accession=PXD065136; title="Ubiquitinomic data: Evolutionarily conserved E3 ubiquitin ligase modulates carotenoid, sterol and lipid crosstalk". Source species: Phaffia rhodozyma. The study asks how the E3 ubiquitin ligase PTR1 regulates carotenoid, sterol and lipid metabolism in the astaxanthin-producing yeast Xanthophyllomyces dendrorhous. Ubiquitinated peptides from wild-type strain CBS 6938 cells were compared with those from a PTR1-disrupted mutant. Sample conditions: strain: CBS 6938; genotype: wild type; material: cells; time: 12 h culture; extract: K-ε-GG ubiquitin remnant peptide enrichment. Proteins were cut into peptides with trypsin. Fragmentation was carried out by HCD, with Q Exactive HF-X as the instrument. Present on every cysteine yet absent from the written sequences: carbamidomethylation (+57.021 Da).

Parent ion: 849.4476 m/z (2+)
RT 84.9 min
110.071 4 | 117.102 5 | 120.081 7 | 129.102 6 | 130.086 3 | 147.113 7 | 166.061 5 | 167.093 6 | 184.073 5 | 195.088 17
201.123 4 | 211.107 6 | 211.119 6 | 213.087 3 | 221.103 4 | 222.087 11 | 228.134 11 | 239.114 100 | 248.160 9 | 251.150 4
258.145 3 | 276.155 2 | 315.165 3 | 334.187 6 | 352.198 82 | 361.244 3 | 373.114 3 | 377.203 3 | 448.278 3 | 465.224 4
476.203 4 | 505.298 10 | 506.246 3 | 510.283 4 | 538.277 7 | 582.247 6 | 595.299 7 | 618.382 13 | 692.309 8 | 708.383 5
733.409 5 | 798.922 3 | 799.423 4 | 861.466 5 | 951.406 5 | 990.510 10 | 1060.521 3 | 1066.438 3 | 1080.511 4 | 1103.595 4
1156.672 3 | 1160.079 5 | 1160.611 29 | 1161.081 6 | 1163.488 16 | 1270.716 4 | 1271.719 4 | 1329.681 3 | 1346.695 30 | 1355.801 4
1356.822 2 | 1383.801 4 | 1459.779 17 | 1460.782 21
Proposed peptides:
#1 THLWGIEQDLGSLTK: firm
PTMs: none | Calculated monoisotopic mass: 1696.8784 Da | Share of listed intensity explained: 71% | Backbone bonds with an ion: 14 of 14 | Source protein: Uncharacterized protein (A0A0F7SS03) | Protein positions: 155-169 | Neutral mass: 1696.881 Da | Order taken from the database: none
Peak annotations: 147.113 -> y1, 248.160 -> y2, 361.244 -> y3, 448.278 -> y4, 505.298 -> y5, 618.382 -> y6, 733.409 -> y7, 861.466 -> y8, 990.510 -> y9, 1103.595 -> y10, 1160.611 -> y11, 1346.695 -> y12, 1459.779 -> y13, 798.922 -> y14^2+, 239.114 -> b2, 352.198 -> b3, 538.277 -> b4, 595.299 -> b5, 708.383 -> b6, 1080.511 -> b9, 129.102 -> y1-H2O, 130.086 -> y1-NH3, 221.103 -> b2-H2O, 334.187 -> b3-H2O, 211.119 -> a2, 510.283 -> a4, 201.123 -> int SL, 251.150 -> int HL, 258.145 -> int LGS, 110.071 -> immonium H, 799.423 -> y14^2+ isotope, 1460.782 -> y13 isotope